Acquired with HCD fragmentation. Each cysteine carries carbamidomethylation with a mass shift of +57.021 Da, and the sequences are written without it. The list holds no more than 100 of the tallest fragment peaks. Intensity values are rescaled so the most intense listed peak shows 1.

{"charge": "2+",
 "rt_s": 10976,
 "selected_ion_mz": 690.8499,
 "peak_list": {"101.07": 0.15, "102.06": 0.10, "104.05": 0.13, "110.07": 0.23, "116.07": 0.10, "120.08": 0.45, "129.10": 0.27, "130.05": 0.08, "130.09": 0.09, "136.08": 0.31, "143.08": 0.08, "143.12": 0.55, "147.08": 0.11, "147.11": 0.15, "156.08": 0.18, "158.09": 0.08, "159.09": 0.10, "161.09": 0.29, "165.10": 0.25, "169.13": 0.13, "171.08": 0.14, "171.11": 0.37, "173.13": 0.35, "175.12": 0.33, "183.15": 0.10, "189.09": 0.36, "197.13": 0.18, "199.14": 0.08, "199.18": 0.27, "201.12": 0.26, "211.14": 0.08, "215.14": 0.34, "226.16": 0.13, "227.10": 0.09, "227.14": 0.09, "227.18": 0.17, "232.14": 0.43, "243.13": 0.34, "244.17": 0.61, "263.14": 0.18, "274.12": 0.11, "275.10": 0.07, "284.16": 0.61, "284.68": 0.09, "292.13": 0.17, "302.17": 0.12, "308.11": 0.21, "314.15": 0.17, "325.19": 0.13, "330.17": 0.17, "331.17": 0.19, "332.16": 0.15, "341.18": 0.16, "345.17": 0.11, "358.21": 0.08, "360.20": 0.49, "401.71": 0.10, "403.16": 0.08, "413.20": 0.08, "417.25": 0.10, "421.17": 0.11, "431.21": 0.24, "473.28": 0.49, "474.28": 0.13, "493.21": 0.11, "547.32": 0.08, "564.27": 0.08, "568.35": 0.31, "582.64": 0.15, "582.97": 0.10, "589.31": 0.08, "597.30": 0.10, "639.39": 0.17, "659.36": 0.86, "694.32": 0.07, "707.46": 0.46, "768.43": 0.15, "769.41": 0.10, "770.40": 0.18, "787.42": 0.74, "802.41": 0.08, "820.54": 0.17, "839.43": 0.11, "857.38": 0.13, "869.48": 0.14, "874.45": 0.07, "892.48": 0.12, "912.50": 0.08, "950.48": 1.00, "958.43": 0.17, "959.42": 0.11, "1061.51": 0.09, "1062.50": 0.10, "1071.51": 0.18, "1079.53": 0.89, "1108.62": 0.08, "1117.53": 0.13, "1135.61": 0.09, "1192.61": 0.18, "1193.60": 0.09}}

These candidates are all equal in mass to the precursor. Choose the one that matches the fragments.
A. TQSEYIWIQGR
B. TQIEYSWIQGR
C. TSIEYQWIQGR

(C)
Ion types: b and y; matched: 5 for A, 5 for B and 12 for C.

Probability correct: 0.99
Peaks accounted for:
m/z 950.48: y7
m/z 1079.53: y8
m/z 659.36: y5
m/z 787.42: y6
m/z 284.16: b3-H2O
m/z 360.20: y3
m/z 473.28: y4
m/z 232.14: y2
m/z 189.09: b2
m/z 175.12: y1
m/z 136.08: immonium Y
m/z 161.09: a2
m/z 431.21: b4
m/z 1192.61: y9
m/z 770.40: y6-NH3
m/z 330.17: int(SIE)
m/z 101.07: immonium Q
m/z 171.08: b2-H2O
m/z 302.17: b3
m/z 421.17: int(EYQ)
m/z 159.09: immonium W
m/z 1062.50: y8-NH3
m/z 102.06: immonium E
m/z 1061.51: y8-H2O
m/z 403.16: int(EYQ-H2O)
m/z 158.09: y1-NH3
m/z 413.20: b4-H2O